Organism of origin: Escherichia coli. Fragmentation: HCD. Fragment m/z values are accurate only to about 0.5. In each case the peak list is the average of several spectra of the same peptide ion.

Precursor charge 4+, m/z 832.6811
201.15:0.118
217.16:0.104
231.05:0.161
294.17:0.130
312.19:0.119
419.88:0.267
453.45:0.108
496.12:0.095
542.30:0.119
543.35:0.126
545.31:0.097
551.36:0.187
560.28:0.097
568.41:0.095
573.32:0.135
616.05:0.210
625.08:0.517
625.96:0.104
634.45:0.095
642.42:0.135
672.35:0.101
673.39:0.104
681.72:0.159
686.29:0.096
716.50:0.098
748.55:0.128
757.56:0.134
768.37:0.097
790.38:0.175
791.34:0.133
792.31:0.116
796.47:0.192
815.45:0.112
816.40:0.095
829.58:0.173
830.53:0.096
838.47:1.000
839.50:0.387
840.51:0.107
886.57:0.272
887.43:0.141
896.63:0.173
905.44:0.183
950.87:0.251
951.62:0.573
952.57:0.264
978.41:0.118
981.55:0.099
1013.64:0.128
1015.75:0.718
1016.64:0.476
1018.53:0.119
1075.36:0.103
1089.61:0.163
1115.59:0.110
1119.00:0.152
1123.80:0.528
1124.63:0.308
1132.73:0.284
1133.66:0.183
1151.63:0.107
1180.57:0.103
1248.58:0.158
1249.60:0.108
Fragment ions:
543.35 y4
642.42 y5 +V
838.47 y7 +PV
419.88 y7(2+)
951.62 y8 +L
1151.63 y10 +SL
1075.36 y18(2+)
231.05 b2 +VM
768.37 b7
981.55 b9 +GR
829.58 b15(2+)
886.57 b16(2+) +N
950.87 b17(2+) +E
1015.75 b18(2+) +E
1132.73 b20(2+) +FS
312.19 b3-H2O
1123.80 b20-H2O(2+)
839.50 y7 M+1
952.57 y8 M+1
Possible identities:
1. VMVTSHLGRPTEGEYNEEFSLLPVVNYL(+6)K 0.99
Formula: C144[13C]6H233N37O46S | Theoretical neutral mass: 3326.6952 Da | Intensity explained: 46% | Cleavages seen: 14 of 28